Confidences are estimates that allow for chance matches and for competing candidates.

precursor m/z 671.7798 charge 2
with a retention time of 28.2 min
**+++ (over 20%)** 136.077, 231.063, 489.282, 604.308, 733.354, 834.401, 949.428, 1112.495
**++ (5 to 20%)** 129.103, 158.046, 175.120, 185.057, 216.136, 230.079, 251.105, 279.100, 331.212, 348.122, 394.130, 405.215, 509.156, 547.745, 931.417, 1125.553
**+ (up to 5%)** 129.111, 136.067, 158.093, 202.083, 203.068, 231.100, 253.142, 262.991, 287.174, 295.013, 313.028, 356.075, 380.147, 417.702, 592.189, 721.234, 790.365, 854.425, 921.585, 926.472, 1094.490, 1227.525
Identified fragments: y1 +R = 175.12 | y3 +GV = 331.21 | y5 +GT = 489.28 | y6 +D = 604.31 | y7 +E = 733.35 | y8 +T = 834.40 | y8 2+ = 417.70 | y9 +D = 949.43 | y10 +Y = 1112.50 | y11 +D = 1227.53 | b2 +N(deam)D = 231.06 | b3 +Y = 394.13 | b4 +D = 509.16 | y1-NH3 = 158.09 | y9-H2O = 931.42 | y10-H2O = 1094.49 | y10-H2O 2+ = 547.75 | b5-H2O = 592.19 | b6-H2O = 721.23 | a2 = 203.07 | internal TE = 231.10 | internal DY-CO = 251.11 | internal DY = 279.10 | internal YDT = 380.15 | imm Y = 136.08
Likeliest peptide: N(deam)DYDTEDGTGVR (firm)
Modifications: deamidation on N1; Error: +9.7 ppm; Intensity explained: 82%; Protein: UDP-glucose 4-epimerase (GALE, Q14376); Precursor neutral mass: 1341.545 Da

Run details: Organism: Homo sapiens. The fragmentation method was HCD.